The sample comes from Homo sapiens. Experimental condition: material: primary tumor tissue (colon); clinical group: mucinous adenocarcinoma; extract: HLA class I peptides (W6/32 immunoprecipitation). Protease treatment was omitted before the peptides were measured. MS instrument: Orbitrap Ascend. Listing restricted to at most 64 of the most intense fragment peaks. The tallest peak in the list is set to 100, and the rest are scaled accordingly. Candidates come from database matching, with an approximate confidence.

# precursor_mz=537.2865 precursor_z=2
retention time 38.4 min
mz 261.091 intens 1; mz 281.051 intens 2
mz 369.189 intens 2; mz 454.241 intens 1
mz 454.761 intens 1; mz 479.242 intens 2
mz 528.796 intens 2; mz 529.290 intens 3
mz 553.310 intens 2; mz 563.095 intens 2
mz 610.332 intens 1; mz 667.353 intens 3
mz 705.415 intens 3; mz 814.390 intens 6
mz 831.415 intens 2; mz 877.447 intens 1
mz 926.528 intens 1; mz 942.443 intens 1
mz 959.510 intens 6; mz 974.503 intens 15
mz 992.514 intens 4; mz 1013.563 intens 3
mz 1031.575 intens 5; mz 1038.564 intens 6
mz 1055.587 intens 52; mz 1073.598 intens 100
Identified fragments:
877.45: y7
974.50: y8
261.09: y2-H2O
479.24: y8-NH3 2+
454.24: b8-NH3 2+
Shortlist:
* VPQKTIQEM - 0.90
PTMs: none
Formula: C46H80N12O15S
Calculated mass: 1072.5587 Da
Error: -0.2 ppm
Explained intensity: 9%
Bond coverage: 2 of 8
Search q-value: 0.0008
Protein's organism: Homo sapiens